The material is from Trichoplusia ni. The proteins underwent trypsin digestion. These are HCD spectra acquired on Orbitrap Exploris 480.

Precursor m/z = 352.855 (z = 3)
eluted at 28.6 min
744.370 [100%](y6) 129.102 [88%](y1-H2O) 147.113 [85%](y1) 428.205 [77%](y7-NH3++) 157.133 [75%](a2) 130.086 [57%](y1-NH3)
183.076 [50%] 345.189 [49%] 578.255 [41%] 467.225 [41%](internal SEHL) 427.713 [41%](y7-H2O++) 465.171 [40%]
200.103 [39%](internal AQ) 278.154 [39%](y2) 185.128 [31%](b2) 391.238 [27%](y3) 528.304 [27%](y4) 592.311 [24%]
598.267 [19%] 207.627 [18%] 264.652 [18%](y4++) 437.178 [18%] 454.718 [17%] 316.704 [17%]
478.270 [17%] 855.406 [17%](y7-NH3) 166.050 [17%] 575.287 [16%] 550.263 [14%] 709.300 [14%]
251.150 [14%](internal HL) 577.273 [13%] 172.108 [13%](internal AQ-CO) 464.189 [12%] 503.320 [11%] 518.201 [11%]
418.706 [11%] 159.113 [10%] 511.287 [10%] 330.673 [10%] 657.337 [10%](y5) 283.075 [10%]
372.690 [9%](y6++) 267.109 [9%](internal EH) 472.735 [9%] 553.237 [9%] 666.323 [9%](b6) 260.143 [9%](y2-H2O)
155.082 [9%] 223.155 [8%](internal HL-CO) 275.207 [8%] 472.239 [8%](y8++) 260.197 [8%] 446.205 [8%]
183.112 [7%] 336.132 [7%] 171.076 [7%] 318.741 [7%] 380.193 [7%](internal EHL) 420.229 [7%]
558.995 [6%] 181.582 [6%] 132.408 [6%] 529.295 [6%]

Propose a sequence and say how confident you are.
LAQSEHLMK [99%]

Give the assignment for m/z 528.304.
The signal at m/z 528.304 is annotated y4: the last 4 residues (HLMK), charge 1+.